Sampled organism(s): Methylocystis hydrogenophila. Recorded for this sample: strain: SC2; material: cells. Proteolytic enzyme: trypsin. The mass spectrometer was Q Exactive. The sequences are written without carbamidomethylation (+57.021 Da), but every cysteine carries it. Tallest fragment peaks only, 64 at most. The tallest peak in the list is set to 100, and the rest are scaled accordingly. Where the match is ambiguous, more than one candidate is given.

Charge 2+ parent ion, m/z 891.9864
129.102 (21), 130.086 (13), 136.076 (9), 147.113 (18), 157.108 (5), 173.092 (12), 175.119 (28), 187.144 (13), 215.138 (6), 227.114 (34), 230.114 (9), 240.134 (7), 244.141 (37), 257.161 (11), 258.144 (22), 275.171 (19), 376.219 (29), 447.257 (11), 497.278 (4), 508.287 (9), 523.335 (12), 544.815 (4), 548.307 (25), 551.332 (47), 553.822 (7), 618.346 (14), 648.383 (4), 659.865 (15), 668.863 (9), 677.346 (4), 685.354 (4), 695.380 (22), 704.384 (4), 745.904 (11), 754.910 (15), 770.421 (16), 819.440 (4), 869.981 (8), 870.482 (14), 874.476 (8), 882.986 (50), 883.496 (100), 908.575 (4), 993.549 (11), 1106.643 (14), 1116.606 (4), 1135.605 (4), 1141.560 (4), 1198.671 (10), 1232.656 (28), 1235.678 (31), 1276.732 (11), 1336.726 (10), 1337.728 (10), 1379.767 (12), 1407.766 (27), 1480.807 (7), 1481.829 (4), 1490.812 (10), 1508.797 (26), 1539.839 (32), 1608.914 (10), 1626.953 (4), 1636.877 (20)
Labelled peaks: {"y1 +K": 147.113, "y2 +Q": 275.171, "y3 +T": 376.219, "y4 +A": 447.257, "y5 +T": 548.307, "y6 +E": 677.346, "y10": 1135.605, "y11 +P": 1232.656, "y14 +PPL": 1539.839, "y14²⁺": 770.421, "b2 +SR": 244.141, "b5 +PPL": 551.332, "b6 +P": 648.383, "b9 +PFT": 993.549, "b9²⁺": 497.278, "b10 +L": 1106.643, "b10²⁺": 553.822, "b11 +E": 1235.678, "b11²⁺": 618.346, "b12 +T": 1336.726, "b12²⁺": 668.863, "b13 +A": 1407.766, "b13²⁺": 704.384, "b14 +T": 1508.797, "b14²⁺": 754.910, "b15 +Q": 1636.877, "y1-H2O": 129.102, "y1-NH3": 130.086, "y2-H2O": 257.161, "y2-NH3": 258.144, "b2-NH3": 227.114, "b10-H2O²⁺": 544.815, "b12-H2O²⁺": 659.865, "b13-H2O²⁺": 695.380, "b14-H2O": 1490.812, "b14-H2O²⁺": 745.904, "a5": 523.335, "a13": 1379.767, "a14": 1480.807, "parent-H2O²⁺": 882.986, "internal TA": 173.092, "internal TL-CO": 187.144, "internal TL": 215.138, "internal TQ": 230.114, "internal PPFTLE": 685.354, "b12 isotope": 1337.728}
Sequence: SRPPLPPFTLETATQK (confident, 99%)
Modifications: none
Precursor mass error: -5.2 ppm
Bonds covered: 10 of 15
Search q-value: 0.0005
Measured neutral mass: 1781.958 Da
Order not shown by the fragments: S1-R2, P3-L5, P7-T9